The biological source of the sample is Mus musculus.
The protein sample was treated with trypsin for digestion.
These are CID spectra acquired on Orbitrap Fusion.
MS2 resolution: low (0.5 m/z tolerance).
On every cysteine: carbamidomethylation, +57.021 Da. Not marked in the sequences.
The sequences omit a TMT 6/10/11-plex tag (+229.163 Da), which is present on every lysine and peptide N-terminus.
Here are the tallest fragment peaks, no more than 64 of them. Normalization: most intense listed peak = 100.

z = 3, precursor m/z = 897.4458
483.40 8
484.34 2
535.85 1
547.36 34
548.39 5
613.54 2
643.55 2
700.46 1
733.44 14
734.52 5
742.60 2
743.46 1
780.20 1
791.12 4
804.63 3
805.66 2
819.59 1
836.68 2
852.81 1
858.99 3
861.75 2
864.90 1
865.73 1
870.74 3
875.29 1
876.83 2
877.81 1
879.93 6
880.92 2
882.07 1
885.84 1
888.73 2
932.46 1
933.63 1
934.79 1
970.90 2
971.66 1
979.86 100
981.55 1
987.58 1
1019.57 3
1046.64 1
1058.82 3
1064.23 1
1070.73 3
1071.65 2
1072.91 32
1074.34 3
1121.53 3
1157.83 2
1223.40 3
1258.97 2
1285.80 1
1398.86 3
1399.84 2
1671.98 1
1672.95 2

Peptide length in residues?
Number of residues: 24.

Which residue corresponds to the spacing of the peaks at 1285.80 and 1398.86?
Gap of 113.06 observed, consistent with residue mass 113.08 for leucine or isoleucine (L/I).

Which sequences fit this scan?
GNVLEGGDVSGALCISQAWPGM[Oxidation]AR, probability 98%

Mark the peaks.
483.40  b3-NH3
484.34  b3-NH3 M+1
547.36  y5
548.39  y5 M+1
613.54  b4
733.44  y6
734.52  y6 M+1
804.63  y7
805.66  y7 M+1
836.68  b15++
879.93  b16++
979.86  b18++
1019.57  y9
1070.73  b9
1071.65  b9 M+1
1072.91  b19++
1223.40  b22++
1285.80  b12
1398.86  b13
1399.84  b13 M+1
1671.98  b15
1672.95  b15 M+1